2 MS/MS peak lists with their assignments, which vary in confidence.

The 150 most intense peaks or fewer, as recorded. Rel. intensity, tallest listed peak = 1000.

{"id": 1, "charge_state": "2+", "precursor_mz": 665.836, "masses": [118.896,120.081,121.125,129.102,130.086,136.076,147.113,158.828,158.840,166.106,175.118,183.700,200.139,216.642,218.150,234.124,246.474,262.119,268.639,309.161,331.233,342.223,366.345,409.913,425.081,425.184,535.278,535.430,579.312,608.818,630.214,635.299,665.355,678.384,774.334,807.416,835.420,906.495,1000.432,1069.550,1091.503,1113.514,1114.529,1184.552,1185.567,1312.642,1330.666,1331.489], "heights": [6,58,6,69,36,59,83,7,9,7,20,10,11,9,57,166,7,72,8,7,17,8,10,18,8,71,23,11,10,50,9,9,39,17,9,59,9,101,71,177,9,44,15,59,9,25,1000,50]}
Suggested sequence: NFYVEVPELAK and a sodium ion in place of a proton (+21.982 Da), position not fixed by the fragments
Assignment confidence: probable, 90%
Species: Homo sapiens
What each peak is:
y1	147.113
y2	218.150
y3	331.233
y5	579.312
y6	678.384
y7	807.416
y8	906.495
y9	1069.550
y9^2	535.278
y10^2	608.818
b2	262.119
b3	425.184
b8	1000.432
b9	1113.514
b10	1184.552
y1-H2O	129.102
y1-NH3	130.086
y2-H2O	200.139
a2	234.124
prec	1330.666
imm F	120.081
imm Y	136.076

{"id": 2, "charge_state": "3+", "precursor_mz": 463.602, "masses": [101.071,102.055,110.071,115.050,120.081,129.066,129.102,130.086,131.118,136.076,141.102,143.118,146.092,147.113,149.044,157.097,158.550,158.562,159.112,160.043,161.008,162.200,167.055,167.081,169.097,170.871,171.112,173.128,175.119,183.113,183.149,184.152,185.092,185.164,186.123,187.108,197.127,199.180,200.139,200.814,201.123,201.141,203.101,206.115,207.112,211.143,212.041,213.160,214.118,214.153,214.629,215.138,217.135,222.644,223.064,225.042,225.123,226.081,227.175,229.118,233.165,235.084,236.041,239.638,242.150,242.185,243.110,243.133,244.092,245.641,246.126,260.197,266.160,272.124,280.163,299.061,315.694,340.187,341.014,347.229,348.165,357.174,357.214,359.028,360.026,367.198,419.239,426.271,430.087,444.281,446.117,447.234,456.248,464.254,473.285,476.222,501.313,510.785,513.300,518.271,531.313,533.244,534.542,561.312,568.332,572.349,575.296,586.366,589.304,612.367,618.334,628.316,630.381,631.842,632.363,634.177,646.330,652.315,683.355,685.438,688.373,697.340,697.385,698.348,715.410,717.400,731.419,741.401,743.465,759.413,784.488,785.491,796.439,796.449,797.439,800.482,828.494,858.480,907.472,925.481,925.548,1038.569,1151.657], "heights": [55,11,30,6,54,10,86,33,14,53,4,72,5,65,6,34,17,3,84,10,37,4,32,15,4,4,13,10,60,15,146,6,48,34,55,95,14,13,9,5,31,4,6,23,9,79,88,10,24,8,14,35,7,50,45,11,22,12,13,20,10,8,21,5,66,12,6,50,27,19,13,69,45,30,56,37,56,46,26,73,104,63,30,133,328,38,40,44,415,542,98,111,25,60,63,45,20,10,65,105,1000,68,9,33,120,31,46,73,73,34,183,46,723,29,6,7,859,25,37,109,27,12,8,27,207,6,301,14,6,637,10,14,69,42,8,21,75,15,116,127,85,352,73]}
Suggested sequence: LN(-17.03)HVAAGLVSPSLK
Assignment confidence: likely, 70%
Other candidates: anything else (unlikely, 30%)
What each peak is:
y1	147.113
y2	260.197
y3	347.229
y4	444.281
y4^2	222.644
y5	531.313
y5^2	266.160
y6	630.381
y6^2	315.694
y7	743.465
y8	800.482
b3	348.165
b4	447.234
b5	518.271
b6	589.304
b7	646.330
b8	759.413
b9	858.480
y1-H2O	129.102
y1-NH3	130.086
y2-H2O	242.185
y4-H2O	426.271
y5-H2O	513.300
y6-H2O	612.367
b7-H2O	628.316
b8-H2O	741.401
a2	183.113
a4	419.239
a6	561.312
a7	618.334
a8	731.419
int(AG-CO)	101.071
int(AG)	129.066
int(VA-CO)	143.118
int(SP-CO)	157.097
int(VS-CO)	159.112
int(SP-H2O)	167.081
int(VS-H2O)	169.097
int(VA)	171.112
int(SL-CO)	173.128
int(SP)	185.092
int(LV-CO)	185.164
int(VS)	187.108
int(SL)	201.123
int(LV)	213.160
int(N(-17.03)H)	235.084
int(VAA)	242.150
int(SPS)	272.124
int(GLVS)	357.214
imm H	110.071

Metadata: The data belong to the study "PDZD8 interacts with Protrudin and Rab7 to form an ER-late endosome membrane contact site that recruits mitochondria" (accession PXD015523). organism=Homo sapiens. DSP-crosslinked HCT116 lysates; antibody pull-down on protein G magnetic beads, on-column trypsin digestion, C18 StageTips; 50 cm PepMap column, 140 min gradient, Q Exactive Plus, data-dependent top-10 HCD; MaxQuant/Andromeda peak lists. The sample was digested using trypsin. Tandem mass spectra were obtained on Q Exactive Plus. These are deconvoluted peaks, so an ion of higher charge, the precursor included, can appear at its 1+ m/z.